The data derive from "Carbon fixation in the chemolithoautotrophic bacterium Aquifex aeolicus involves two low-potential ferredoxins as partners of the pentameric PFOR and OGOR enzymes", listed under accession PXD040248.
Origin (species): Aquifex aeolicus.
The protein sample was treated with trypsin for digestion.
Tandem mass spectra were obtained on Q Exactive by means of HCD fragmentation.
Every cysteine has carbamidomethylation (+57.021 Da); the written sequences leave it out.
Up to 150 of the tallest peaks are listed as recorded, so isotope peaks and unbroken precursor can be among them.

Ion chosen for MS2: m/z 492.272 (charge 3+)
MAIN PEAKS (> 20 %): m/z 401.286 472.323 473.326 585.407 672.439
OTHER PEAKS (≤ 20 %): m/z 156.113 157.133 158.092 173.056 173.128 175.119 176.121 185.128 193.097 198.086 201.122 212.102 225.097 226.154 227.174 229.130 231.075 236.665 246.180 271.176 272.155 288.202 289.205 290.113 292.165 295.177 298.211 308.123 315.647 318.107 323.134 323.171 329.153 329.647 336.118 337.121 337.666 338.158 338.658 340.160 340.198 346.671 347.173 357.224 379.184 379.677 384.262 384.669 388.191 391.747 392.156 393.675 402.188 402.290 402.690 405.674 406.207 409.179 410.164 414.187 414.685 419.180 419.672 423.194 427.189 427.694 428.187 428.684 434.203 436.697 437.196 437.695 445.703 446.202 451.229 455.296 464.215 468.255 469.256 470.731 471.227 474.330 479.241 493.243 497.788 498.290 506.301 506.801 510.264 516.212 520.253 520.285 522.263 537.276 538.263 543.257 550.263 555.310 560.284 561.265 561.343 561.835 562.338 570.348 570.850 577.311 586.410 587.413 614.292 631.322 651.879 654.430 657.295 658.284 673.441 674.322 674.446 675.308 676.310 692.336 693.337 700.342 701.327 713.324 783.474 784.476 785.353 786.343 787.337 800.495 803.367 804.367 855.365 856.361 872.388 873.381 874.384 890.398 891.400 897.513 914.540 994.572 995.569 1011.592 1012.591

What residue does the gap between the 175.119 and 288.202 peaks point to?
The distance between the peaks is 113.083, which fits the residue mass of leucine or isoleucine (L/I), 113.084.

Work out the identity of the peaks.
internal-IA-CO 157.133, y1-NH3 158.092, b2 173.056, internal-SI-CO 173.128, y1 175.119, y1 13C 176.121, internal-IA 185.128, internal-SI 201.122, internal-PN 212.102, internal-KP 226.154, internal-IL 227.174, y4++ 236.665, y2-NH3 271.176, y2 288.202, y2 13C 289.205, internal-YK 292.165, internal-IAI 298.211, a3 308.123, b3-H2O 318.107, b6-H2O++ 329.153, b6-NH3++ 329.647, b3 336.118, b3 13C 337.121, b6++ 338.158, b6++ 13C 338.658, internal-PNQ 340.160, internal-KPN 340.198, y3-NH3 384.262, y7-H2O++ 391.747, b7-NH3++ 393.675, y3 401.286, b7++ 402.188, y3 13C 402.290, b7++ 13C 402.690, internal-PNQS 427.189, b8-H2O++ 436.697, b8-H2O++ 13C 437.196, b8-H2O++ 13C2 437.695, b8++ 445.703, b4-H2O 446.202, y4-NH3 455.296, b4 464.215, internal-KPNQ 468.255, internal-KPNQ 13C 469.256, y4 472.323, y4 13C 473.326, y4 13C2 474.330, y9-NH3++ 497.788, y9-NH3++ 13C 498.290, y9++ 506.301, y9++ 13C 506.801, b5-H2O 543.257, b5 561.265, y10-H2O++ 561.343, y10-NH3++ 561.835, y10-NH3++ 13C 562.338, y10++ 570.348, y10++ 13C 570.850, y5 585.407, y5 13C 586.410, y5 13C2 587.413, y11++ 651.879, y6-H2O 654.430, b6-H2O 657.295, b6-NH3 658.284, y6 672.439, y6 13C 673.441, y6 13C2 674.446, b6 675.308, b6 13C 676.310, y7-NH3 783.474, y7-NH3 13C 784.476, b7-H2O 785.353, b7-NH3 786.343, y7 800.495, b7 803.367, b7 13C 804.367, b8-H2O 872.388, b8 890.398, b8 13C 891.400, y8-NH3 897.513, y8 914.540, y9-NH3 994.572, y9-NH3 13C 995.569, y9 1011.592, y9 13C 1012.591

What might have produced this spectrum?
DGYKPNQSIAILR (prob. 99%)